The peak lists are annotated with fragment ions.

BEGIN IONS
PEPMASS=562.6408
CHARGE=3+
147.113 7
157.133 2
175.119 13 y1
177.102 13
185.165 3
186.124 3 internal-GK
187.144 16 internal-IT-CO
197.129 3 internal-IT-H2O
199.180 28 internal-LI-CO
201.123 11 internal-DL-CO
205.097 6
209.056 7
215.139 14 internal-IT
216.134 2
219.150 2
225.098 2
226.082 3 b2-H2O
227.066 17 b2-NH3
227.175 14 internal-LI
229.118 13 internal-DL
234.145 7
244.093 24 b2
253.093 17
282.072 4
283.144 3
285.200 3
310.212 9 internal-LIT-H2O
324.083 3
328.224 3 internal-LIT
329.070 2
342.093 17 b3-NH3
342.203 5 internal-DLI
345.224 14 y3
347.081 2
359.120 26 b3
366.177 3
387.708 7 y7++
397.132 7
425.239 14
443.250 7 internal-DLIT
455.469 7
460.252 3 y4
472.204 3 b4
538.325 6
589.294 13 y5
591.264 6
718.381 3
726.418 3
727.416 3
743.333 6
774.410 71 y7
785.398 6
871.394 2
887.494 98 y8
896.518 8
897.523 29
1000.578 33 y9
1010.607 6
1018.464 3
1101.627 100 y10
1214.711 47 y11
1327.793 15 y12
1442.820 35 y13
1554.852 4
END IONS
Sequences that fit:
1. DQDLITIIGKEDAVR, high, 99%
PTMs: none; Chemical formula: C72H124N20O26; Theoretical neutral mass: 1684.8996 Da; Bonds covered: 11 of 14

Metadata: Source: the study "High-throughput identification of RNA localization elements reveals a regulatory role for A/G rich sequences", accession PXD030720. Sample species: Mus musculus. Desthiobiotinylated in vitro transcribed RNA probes on streptavidin beads incubated with differentiated CAD or N2a cell lysate; eluates TCA-precipitated, microwave-assisted trypsin digestion; nanoAcquity UPLC with Q Exactive, HCD; MaxQuant label-free. Sample details: material: RNA pull-down eluate from differentiated neuronal cell lysate; extract: desthiobiotinylated RNA affinity purification. The enzyme used for digestion was trypsin. Source instrument: Q Exactive HF. Charge deconvolution was applied to those fragments whose charge was readable.